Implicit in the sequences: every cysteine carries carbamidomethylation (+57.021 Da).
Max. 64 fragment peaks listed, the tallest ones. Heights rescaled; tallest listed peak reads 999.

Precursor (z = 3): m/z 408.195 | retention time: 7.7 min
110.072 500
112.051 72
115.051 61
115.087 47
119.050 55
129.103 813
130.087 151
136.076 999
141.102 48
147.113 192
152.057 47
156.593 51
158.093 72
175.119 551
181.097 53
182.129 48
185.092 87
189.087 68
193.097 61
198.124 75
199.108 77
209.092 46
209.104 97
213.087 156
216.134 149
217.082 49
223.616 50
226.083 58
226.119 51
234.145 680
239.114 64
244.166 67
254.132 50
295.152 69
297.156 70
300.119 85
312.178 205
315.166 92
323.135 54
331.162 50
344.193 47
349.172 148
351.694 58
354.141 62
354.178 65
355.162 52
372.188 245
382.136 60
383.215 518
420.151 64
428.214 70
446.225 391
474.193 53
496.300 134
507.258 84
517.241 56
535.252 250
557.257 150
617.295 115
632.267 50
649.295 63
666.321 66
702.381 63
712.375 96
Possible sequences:
* KADGYNQPDSK (99%)
PTMs: none
Chemical formula: C51H79N15O20
Theoretical neutral mass: 1221.5626 Da
Matched intensity: 59%
Protein match: Heterogeneous nuclear ribonucleoprotein Q (Hnrnpr, Q8VHM5)
Protein positions: 573-583
Measured neutral mass: 1221.563 Da
Order taken from the database: K1-D3
Fragment matches:
  147.11 y1+
  234.15 y2+
  349.17 y3+
  446.23 y4+
  223.62 y4++
  315.17 b3+
  372.19 b4+
  535.25 b5+
  649.30 b6+
  129.10 y1-H2O+
  130.09 y1-NH3+
  216.13 y2-H2O+
  331.16 y3-H2O+
  428.21 y4-H2O+
  557.26 y5-NH3+
  182.13 b2-H2O+
  297.16 b3-H2O+
  354.18 b4-H2O+
  355.16 b4-NH3+
  517.24 b5-H2O+
  632.27 b6-NH3+
  344.19 a4+
  507.26 a5+
  185.09 PD-CO internal
  198.12 QP-CO internal
  213.09 PD internal
  226.12 QP internal
  300.12 PDS internal
  136.08 Imm-Y

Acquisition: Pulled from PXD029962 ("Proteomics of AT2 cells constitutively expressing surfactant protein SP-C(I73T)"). Sampled organism(s): Mus musculus. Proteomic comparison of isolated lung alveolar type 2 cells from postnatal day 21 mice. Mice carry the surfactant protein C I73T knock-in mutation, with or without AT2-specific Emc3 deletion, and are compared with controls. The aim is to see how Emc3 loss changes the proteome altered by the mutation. Sample details: strain: C57BL/6J; material: isolated lung alveolar type 2 cells; genotype: wild type (WT/CreERT). Enzyme used for proteolysis: trypsin. The measurements used Q Exactive HF as the mass spectrometer and HCD for fragmentation.